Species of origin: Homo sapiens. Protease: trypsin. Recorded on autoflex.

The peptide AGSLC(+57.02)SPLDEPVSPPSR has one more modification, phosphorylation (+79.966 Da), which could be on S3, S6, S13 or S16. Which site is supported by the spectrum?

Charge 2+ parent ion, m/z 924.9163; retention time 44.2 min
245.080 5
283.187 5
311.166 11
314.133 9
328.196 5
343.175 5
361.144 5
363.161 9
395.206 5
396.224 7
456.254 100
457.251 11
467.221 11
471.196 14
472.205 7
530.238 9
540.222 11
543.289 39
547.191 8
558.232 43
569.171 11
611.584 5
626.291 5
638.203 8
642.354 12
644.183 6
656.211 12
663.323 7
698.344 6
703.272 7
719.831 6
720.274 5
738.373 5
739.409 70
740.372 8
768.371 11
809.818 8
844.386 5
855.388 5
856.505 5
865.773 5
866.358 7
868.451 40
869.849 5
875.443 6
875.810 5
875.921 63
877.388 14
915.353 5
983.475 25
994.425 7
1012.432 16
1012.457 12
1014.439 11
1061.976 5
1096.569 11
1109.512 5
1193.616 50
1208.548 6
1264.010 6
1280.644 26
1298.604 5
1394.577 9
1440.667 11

The modification is placed on S3, which gives AGS(+79.97)LC(+57.02)SPLDEPVSPPSR. b5 at 569.171, y12 at 1280.644 and y13 at 1440.667 can be explained by S3 but not by S6. Take y7 at 739.409, y8 at 868.451 and y11 at 1193.616: this evidence fits S3 and not S13. What is seen for y4 at 456.254, y7 at 739.409 and y11 at 1193.616 fits S3 and does not fit S16.

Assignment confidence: high
Fragment ions:
b4-98 311.166
y4 456.254
b5-98 471.196
y5 543.289
b6-98 558.232
b5 569.171
b6-18 638.203
y6 642.354
b6 656.211
y7 739.409
b8-98 768.371
b8 866.358
y8 868.451
parent-98^2+ 875.921
y9 983.475
b10-98 1012.432
y10 1096.569
y11 1193.616
b12-98 1208.548
y12 1280.644
y13 1440.667